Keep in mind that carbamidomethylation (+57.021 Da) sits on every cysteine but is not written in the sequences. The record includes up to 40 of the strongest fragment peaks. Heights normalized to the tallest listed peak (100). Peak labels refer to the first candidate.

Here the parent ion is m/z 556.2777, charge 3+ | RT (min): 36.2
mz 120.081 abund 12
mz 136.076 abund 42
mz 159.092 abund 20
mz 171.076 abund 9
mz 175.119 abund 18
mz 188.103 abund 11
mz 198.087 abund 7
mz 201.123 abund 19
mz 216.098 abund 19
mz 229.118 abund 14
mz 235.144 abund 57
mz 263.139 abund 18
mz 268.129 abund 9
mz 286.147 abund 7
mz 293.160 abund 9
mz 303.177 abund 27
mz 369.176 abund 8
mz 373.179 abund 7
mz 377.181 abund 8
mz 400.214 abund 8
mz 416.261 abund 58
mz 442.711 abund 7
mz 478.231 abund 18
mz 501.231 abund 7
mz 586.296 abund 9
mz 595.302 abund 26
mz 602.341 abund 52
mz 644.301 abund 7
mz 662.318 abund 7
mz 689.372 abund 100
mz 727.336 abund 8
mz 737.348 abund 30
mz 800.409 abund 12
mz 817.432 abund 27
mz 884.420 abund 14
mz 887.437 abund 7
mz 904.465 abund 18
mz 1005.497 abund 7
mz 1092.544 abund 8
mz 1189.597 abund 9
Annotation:
m/z 136.076: imm Y
m/z 159.092: imm W
m/z 175.119: y1
m/z 188.103: internal-NT-CO
m/z 198.087: internal-NT-H2O
m/z 216.098: internal-NT
m/z 235.144: a2
m/z 263.139: b2
m/z 293.160: y4-NH3++
m/z 303.177: y2
m/z 377.181: b3
m/z 400.214: y6-H2O++
m/z 416.261: y3
m/z 478.231: b4
m/z 501.231: internal-PSTSQ
m/z 586.296: y10-H2O++
m/z 595.302: y10++
m/z 602.341: y4
m/z 644.301: b6-H2O
m/z 662.318: b6
m/z 689.372: y5
m/z 800.409: y6-NH3
m/z 817.432: y6
m/z 887.437: y7-NH3
m/z 904.465: y7
m/z 1092.544: y9
m/z 1189.597: y10
First choice: VYNTPSTSQSWLQR, 99%
Chemical formula: C73H111N21O24
Precursor mass error: +0.1 ppm
Backbone bonds with an ion: 12 of 13
Protein: Zinc finger protein AEBP2 (AEBP2, Q6ZN18)
Position in protein: 304-317
Precursor neutral mass: 1665.811 Da
Order not shown by the fragments: V1-Y2

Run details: Species of origin: Homo sapiens. The digestion used trypsin. MS/MS fragmentation: HCD.